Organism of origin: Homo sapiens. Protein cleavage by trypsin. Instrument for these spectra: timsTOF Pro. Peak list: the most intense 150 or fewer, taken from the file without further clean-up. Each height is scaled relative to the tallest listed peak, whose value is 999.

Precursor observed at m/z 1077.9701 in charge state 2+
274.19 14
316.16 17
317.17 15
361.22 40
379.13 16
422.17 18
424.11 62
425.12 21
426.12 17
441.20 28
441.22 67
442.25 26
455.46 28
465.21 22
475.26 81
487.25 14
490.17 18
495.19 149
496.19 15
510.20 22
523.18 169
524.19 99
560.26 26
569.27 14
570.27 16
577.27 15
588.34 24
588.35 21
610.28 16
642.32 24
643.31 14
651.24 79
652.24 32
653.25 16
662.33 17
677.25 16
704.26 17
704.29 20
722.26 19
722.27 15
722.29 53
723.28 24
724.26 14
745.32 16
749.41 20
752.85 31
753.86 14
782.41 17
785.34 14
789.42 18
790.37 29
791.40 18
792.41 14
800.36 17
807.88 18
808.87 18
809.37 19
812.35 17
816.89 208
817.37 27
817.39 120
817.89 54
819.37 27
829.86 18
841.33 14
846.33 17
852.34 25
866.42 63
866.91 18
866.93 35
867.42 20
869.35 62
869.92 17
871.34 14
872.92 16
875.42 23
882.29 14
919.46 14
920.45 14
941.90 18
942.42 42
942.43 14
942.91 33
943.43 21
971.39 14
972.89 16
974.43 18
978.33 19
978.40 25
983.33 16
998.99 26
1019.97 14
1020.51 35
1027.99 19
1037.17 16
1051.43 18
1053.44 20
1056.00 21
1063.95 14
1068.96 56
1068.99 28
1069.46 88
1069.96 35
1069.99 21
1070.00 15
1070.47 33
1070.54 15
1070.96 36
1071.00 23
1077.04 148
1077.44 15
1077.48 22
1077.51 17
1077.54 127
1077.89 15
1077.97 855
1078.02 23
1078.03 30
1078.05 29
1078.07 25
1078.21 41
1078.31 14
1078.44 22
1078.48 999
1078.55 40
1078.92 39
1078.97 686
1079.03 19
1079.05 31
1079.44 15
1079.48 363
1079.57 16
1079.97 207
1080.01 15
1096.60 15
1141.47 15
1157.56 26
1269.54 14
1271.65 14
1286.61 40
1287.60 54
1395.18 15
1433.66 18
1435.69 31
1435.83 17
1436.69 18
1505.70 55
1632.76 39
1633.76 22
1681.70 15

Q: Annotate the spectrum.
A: precursor++ (1077.97); y14++ (816.89); b5 (523.18); a5 (495.19); y14++ iso1 (817.39); b5 iso1 (524.19); precursor-NH3++ (1069.46); y4 (475.26); b6 (651.24); y15++ (866.42); b8 (869.35); b4 (424.11); precursor-H2O++ (1068.96); y14++ iso2 (817.89); y3 (361.22); y11 (1286.61); y14 (1632.76); y15++ iso1 (866.93); precursor-NH3++ iso1 (1069.96); b6 iso1 (652.24); y13++ (752.85); y10 (1157.56); y14 iso1 (1633.76); y5 (588.35); y16++ (941.90); y12 (1433.66); y14-H2O++ (807.88); b7-H2O (704.26); int. QC(triox)V (379.13); y10-H2O++ (570.27); a5 iso1 (496.19); b7 (722.27); y8 (919.46); y2 (274.19)

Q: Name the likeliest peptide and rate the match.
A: SGQC(triox)VQAFETHESDINSVR
Confidence in the match: 85%
Other candidates: none close

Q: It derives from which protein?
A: Guanine nucleotide-binding protein subunit beta-5 (GNB5, O14775), residues 270 to 288.

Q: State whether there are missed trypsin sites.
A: Zero missed sites.